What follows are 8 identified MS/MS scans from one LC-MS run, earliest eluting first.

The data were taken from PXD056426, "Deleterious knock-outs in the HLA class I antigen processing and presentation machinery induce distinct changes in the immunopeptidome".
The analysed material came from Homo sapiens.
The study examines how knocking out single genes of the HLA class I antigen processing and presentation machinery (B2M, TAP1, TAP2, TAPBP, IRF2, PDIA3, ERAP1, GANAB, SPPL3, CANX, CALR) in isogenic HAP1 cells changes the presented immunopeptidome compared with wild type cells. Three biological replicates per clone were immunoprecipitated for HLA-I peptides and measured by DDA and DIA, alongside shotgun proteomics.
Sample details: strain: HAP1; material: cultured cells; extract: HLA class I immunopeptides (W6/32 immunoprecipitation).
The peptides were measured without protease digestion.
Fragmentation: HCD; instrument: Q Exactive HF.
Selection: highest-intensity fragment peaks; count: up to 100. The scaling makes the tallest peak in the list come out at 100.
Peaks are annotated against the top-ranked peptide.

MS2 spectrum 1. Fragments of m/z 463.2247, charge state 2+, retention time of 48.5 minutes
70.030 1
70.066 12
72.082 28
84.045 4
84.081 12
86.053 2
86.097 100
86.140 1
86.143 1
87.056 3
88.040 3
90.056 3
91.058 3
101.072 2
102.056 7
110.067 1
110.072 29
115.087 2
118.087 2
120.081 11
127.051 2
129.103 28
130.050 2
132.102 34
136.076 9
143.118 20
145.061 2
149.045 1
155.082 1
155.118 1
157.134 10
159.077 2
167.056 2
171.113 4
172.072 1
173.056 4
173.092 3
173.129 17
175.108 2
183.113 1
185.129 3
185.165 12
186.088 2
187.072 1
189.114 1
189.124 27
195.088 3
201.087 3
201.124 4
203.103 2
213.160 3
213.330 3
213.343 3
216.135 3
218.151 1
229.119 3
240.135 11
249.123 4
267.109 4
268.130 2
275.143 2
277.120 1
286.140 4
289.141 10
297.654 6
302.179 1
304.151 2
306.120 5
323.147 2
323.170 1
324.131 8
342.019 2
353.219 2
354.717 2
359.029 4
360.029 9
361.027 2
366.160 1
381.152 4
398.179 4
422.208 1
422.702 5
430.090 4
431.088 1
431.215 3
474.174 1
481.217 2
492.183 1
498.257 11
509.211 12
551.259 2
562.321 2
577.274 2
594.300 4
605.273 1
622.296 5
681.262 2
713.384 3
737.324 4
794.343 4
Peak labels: 86.097 (imm(L/I)) | 132.102 (y1) | 110.072 (imm(H)) | 189.124 (y2) | 509.211 (b5) | 324.131 (b3) | 102.056 (imm(E)) | 622.296 (b6) | 306.120 (b3-H2O) | 594.300 (a6) | 381.152 (b4) | 286.140 (y3-H2O) | 84.045 (imm(E-H2O)) | 737.324 (b7) | 794.343 (b8) | 171.113 (y2-H2O) | 88.040 (imm(D)) | 323.147 (HGQ internal) | 159.077 (a2) | 481.217 (a5) | 304.151 (y3) | 101.072 (imm(Q)) | 187.072 (b2) | 605.273 (b6-NH3) | 492.183 (b5-NH3)
ID: GEHGQLDGL 99%
PTMs: none
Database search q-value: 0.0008
Protein match: UBX domain-containing protein 7 (UBXN7, O94888)

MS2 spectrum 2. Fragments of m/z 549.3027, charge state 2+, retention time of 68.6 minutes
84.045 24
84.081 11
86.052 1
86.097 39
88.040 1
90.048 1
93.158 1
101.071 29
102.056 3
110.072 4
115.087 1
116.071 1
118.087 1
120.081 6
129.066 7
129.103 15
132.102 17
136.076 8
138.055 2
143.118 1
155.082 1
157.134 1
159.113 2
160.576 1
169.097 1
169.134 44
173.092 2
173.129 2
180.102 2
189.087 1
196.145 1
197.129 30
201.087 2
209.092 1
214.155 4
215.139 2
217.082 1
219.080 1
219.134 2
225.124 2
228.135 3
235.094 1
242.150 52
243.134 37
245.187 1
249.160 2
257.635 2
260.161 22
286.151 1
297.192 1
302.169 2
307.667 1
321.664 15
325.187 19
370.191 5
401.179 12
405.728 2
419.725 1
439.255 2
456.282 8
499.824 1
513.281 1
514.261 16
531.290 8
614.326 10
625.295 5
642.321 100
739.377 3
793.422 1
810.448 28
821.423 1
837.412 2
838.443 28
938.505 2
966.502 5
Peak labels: 642.321 (b5) | 242.150 (y2-H2O) | 169.134 (PV-CO internal) | 86.097 (imm(L/I)) | 243.134 (y2-NH3) | 197.129 (PV internal) | 101.071 (imm(Q)) | 810.448 (a7) | 838.443 (b7) | 84.045 (imm(E-H2O)) | 260.161 (y2) | 325.187 (QPV internal) | 132.102 (y1) | 514.261 (b4) | 321.664 (b5^2) | 401.179 (b3) | 614.326 (a5) | 456.282 (y4) | 370.191 (b6^2) | 966.502 (b8) | 625.295 (b5-NH3) | 102.056 (imm(E)) | 739.377 (b6) | 228.135 (VQ internal) | 439.255 (y4-NH3) | 938.505 (a8) | 257.635 (b4^2) | 88.040 (imm(D)) | 286.151 (b2) | 419.725 (b7^2) | 821.423 (b7-NH3)
ID: REDLQPVQI 99%
PTMs: none
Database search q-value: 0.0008
Protein match: Importin-4 (IPO4, Q8TEX9)

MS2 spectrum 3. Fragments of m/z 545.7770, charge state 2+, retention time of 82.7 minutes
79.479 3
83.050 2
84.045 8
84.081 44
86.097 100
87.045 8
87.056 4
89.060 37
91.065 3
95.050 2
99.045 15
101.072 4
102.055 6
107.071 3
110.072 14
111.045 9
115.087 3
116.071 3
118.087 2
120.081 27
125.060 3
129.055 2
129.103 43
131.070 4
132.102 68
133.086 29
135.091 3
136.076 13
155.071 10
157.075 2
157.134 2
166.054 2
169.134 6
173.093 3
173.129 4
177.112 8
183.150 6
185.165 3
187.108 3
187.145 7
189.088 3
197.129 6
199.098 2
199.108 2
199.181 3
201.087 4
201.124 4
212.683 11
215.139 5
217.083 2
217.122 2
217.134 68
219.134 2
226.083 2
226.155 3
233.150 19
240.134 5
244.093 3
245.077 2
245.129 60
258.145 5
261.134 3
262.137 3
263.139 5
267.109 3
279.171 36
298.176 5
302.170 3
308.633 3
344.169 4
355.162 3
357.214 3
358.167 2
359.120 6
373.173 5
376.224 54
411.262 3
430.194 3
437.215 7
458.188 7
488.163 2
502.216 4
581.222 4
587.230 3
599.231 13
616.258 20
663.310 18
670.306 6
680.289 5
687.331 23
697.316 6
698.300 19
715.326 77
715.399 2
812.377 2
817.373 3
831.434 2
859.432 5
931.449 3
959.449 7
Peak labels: 86.097 (imm(L/I)) | 715.326 (b6) | 132.102 (y1) | 217.134 (PF-CO internal) | 245.129 (PF internal) | 376.224 (y3) | 84.081 (imm(K-NH3)) | 279.171 (y2) | 120.081 (imm(F)) | 687.331 (a6) | 616.258 (b5) | 698.300 (b6-NH3) | 599.231 (b5-NH3) | 84.045 (imm(E-H2O)) | 959.449 (b8) | 458.188 (DENV internal) | 169.134 (VP-CO internal) | 359.120 (DEN internal) | 697.316 (b6-H2O) | 102.055 (imm(E)) | 197.129 (VP internal) | 240.134 (b2-H2O) | 258.145 (b2) | 373.173 (b3) | 502.216 (b4) | 87.056 (imm(N)) | 931.449 (a8) | 355.162 (b3-H2O) | 244.093 (EN internal) | 308.633 (b5^2) | 358.167 (b6^2) | 488.163 (EDEN internal) | 226.083 (EN-H2O internal) | 245.077 (ED internal) | 812.377 (b7) | 217.083 (ED-CO internal)
ID: KEDENVPFL 99%
PTMs: none
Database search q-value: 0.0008
Protein match: Ras-related protein Ral-A (RALA, P11233)

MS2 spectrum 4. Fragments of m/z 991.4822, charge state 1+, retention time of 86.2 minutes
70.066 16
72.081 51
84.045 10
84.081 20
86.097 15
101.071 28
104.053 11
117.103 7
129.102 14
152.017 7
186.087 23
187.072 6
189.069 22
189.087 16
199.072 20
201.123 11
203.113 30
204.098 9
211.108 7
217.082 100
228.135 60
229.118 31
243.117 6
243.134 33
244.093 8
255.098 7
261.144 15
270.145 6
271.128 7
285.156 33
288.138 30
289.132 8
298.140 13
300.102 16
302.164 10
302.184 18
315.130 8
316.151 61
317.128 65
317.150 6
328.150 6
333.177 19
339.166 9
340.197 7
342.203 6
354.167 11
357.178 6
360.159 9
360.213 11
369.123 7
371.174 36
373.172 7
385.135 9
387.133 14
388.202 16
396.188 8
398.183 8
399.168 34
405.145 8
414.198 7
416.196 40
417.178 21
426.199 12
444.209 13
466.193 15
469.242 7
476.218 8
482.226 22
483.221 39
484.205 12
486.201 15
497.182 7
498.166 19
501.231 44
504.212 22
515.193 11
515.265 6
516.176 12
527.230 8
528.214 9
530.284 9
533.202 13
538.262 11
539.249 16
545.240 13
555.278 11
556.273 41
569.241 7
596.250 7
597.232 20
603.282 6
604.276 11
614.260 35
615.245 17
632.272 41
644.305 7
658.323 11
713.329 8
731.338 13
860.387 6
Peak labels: 217.082 (b2) | 317.128 (QGM internal) | 316.151 (b3) | 72.081 (imm(V)) | 501.231 (b5) | 632.272 (b6) | 416.196 (VQGM internal) | 483.221 (b5-H2O) | 614.260 (b6-H2O) | 285.156 (VQG internal) | 243.134 (y2-H2O) | 288.138 (GMV internal) | 101.071 (imm(Q)) | 417.178 (GMVE internal) | 615.245 (b6-NH3) | 189.087 (a2) | 261.144 (y2) | 86.097 (imm(L/I)) | 444.209 (b4) | 731.338 (b7) | 484.205 (b5-NH3) | 426.199 (b4-H2O) | 104.053 (imm(M)) | 658.323 (y6-H2O) | 360.213 (y3) | 604.276 (a6) | 84.045 (imm(E-H2O)) | 360.159 (MVE internal) | 339.166 (EVQ-H2O internal) | 713.329 (b7-H2O) | 414.198 (EVQG internal) | 342.203 (y3-H2O) | 357.178 (EVQ internal) | 860.387 (b8)
ID: SEVQGMVEL 99%
PTMs: none
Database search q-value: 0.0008
Protein match: Ubiquitin-like modifier-activating enzyme 1 (UBA1, P22314)

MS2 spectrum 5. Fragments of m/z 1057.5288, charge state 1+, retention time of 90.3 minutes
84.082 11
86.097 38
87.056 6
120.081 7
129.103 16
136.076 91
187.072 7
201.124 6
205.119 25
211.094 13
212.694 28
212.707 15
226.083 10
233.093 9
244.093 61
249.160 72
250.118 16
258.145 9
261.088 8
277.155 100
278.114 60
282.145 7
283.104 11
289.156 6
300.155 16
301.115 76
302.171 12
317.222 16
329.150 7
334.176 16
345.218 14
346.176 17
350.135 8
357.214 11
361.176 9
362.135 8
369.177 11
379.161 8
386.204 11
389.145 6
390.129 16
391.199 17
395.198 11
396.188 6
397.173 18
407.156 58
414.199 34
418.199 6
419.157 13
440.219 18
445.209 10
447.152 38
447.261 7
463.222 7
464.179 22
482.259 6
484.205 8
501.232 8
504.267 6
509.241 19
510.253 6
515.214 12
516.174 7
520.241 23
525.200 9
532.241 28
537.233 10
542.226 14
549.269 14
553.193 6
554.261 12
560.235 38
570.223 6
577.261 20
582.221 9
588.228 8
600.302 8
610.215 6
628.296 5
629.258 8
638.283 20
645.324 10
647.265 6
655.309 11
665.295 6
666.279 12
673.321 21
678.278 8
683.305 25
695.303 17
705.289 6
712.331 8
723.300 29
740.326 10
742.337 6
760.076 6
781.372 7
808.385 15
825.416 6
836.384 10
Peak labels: 277.155 (b2) | 136.076 (imm(Y)) | 301.115 (NEG internal) | 249.160 (a2) | 407.156 (YNE internal) | 86.097 (imm(L/I)) | 414.199 (NEGL internal) | 723.300 (b6-NH3) | 683.305 (b5) | 205.119 (y2) | 520.241 (LYNE internal) | 464.179 (YNEG internal) | 440.219 (b3) | 391.199 (LYN internal) | 300.155 (EGL internal) | 666.279 (b5-NH3) | 554.261 (b4) | 655.309 (a5) | 283.104 (NEG-H2O internal) | 357.214 (y4-H2O) | 740.326 (b6) | 836.384 (b7-NH3) | 537.233 (b4-NH3) | 258.145 (GLS internal) | 712.331 (a6) | 600.302 (y6-H2O) | 781.372 (y7) | 282.145 (EGL-H2O internal) | 87.056 (imm(N)) | 504.267 (y5) | 389.145 (YNE-H2O internal) | 665.295 (b5-H2O)
ID: YLYNEGLSV 99%
PTMs: none
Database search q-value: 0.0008
Protein match: Cyclin-F (CCNF, P41002)

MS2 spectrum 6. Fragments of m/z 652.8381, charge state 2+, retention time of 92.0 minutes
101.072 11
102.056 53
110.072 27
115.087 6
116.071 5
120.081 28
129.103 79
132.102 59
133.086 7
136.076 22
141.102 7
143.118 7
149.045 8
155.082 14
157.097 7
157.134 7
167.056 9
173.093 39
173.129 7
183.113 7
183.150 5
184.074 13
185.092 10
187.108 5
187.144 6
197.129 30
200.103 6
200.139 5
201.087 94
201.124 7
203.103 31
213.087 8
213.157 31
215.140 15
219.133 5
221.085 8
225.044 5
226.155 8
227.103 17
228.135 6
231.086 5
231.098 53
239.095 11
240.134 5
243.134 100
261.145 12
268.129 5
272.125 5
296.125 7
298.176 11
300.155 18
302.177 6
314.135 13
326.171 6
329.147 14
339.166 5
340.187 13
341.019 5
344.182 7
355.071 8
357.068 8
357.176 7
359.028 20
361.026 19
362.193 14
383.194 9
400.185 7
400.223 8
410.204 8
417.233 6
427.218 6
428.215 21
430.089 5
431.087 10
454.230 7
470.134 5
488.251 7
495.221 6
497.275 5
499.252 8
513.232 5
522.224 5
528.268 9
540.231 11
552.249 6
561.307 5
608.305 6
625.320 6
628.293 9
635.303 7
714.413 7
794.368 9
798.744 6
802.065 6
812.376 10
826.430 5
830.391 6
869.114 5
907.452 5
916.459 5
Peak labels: 243.134 (y2-H2O) | 201.087 (b2) | 132.102 (y1) | 102.056 (imm(E)) | 173.093 (a2) | 428.215 (b5) | 300.155 (b3) | 362.193 (y3) | 329.147 (GAAE internal) | 261.145 (y2) | 812.376 (b9-H2O) | 628.293 (b7) | 400.223 (a5) | 499.252 (b6) | 410.204 (b5-H2O) | 344.182 (y3-H2O) | 357.176 (b4) | 200.103 (GAA internal) | 830.391 (b9) | 228.135 (VGA internal) | 417.233 (TTLT internal) | 339.166 (b4-H2O) | 272.125 (AAE internal)
ID: AEVGAAETTLTEL 99%
PTMs: none
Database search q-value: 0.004
Protein match: Keratin, type I cytoskeletal 18 (KRT18, P05783)

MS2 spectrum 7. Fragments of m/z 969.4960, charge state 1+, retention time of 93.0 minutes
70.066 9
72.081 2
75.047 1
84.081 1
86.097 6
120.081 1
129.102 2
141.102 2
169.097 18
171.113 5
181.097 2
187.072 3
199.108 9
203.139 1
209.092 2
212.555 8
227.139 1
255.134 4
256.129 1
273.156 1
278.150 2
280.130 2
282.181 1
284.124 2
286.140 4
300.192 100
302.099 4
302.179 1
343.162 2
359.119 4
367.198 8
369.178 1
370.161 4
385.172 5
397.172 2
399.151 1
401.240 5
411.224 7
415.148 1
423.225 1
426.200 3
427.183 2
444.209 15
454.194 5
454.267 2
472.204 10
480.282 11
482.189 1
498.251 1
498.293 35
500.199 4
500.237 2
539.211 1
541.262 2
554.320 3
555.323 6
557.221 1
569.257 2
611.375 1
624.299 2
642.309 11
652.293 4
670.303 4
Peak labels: 300.192 (y3) | 498.293 (y5) | 169.097 (PA internal) | 444.209 (a5) | 480.282 (y5-H2O) | 642.309 (a7) | 472.204 (b5) | 199.108 (PT internal) | 70.066 (imm(P)) | 367.198 (PTPA internal) | 86.097 (imm(L/I)) | 401.240 (y4) | 171.113 (GL internal) | 454.194 (b5-H2O) | 286.140 (DGL internal) | 302.099 (b3) | 652.293 (b7-H2O) | 670.303 (b7) | 359.119 (b4) | 187.072 (b2) | 541.262 (a6) | 181.097 (PT-H2O internal) | 141.102 (PA-CO internal) | 569.257 (b6) | 203.139 (y2) | 282.181 (y3-H2O) | 611.375 (y6)
ID: GEDGLPTPAL 99%
PTMs: none
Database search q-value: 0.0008
Protein match: Neuferricin (CYB5D2, Q8WUJ1)

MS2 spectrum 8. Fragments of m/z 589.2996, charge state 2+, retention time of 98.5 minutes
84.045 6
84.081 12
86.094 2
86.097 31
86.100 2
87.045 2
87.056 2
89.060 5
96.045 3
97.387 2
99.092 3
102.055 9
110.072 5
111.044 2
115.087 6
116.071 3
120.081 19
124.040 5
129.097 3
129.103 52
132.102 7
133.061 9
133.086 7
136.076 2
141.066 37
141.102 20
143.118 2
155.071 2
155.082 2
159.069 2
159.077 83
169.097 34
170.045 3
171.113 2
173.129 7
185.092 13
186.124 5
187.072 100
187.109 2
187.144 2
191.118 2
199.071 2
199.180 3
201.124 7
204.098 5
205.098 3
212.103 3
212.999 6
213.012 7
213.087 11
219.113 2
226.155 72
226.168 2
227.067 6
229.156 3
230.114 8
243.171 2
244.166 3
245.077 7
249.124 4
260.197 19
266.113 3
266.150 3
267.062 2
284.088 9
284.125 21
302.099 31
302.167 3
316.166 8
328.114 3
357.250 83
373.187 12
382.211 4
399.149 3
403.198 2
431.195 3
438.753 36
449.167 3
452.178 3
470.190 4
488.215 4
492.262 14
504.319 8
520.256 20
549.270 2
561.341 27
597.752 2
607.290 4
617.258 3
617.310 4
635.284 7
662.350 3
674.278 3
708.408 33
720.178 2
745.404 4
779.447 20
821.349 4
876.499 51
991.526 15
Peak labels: 187.072 (b2) | 357.250 (y3) | 159.077 (a2) | 226.155 (PK internal) | 876.499 (y8) | 438.753 (y8^2) | 169.097 (PA internal) | 708.408 (y6) | 86.097 (imm(L/I)) | 302.099 (b3) | 561.341 (y5) | 284.125 (DPA internal) | 520.256 (PAFGF internal) | 141.102 (PA-CO internal) | 779.447 (y7) | 260.197 (y2) | 120.081 (imm(F)) | 991.526 (y9) | 185.092 (DP-CO internal) | 373.187 (PAFG internal) | 84.081 (imm(K-NH3)) | 213.087 (DP internal) | 102.055 (imm(E)) | 284.088 (b3-H2O) | 504.319 (y4) | 316.166 (PAF internal) | 132.102 (y1) | 245.077 (ED internal) | 227.067 (ED-H2O internal) | 84.045 (imm(E-H2O)) | 470.190 (b5) | 617.310 (PAFGFP internal) | 821.349 (b8) | 617.258 (b6) | 452.178 (b5-H2O) | 674.278 (b7) | 431.195 (DPAF internal) | 399.149 (b4) | 205.098 (FG internal) | 219.113 (AF internal) | 191.118 (AF-CO internal) | 243.171 (y2-NH3)
ID: GEDPAFGFPKL 99%
PTMs: none
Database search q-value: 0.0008
Protein match: E3 ubiquitin-protein ligase UBR2 (UBR2, Q8IWV8)